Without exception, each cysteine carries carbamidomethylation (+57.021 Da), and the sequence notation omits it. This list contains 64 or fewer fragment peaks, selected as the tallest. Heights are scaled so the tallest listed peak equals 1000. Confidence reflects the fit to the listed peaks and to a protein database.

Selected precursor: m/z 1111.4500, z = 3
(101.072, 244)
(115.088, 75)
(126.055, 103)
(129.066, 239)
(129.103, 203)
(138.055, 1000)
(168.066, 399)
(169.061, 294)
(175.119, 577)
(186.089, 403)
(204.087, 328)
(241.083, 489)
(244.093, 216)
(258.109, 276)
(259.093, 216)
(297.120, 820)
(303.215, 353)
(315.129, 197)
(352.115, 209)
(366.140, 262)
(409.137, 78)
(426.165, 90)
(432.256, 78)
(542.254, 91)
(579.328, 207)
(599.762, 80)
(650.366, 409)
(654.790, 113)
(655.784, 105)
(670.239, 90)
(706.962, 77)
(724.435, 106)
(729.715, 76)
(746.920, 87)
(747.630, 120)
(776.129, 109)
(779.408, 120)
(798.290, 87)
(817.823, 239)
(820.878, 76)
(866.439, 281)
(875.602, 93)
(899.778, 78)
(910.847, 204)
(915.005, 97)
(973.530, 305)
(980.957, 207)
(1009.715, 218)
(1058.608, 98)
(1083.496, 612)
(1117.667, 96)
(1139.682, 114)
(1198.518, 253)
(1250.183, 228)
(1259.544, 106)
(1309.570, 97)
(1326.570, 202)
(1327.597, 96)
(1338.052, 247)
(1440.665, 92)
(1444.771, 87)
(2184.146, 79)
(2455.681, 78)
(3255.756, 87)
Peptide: EGQEENETCSGGNENQELQDGCSEAFEKR picked at isotope +1
Chance of being right: 0.85
Runners-up: anything else, 0.15
Molecular formula: C129H199N41O59S2 | From protein: Elongation factor-like GTPase 1 (EFL1, Q7Z2Z2) | Position in protein: 913-941 | Species: Homo sapiens | Observed mass: 3331.328 Da (M+1 peak)
Ions assigned:
- 101.072: Q immonium
- 169.061: b2-H2O
- 175.119: y1
- 297.120: b3-H2O
- 303.215: y2
- 315.129: b3
- 426.165: b4-H2O
- 432.256: y3
- 542.254: y9^2+
- 579.328: y4
- 599.762: y10^2+
- 650.366: y5
- 654.790: y11-H2O^2+
- 670.239: b6-NH3
- 779.408: y6
- 798.290: b7-H2O
- 866.439: y7
- 1083.496: y9
- 1198.518: y10
- 1309.570: y11-NH3
- 1326.570: y11

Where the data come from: The sample analysed here came from Homo sapiens. Peptides were produced with trypsin as the protease. Fragment ions were generated by HCD.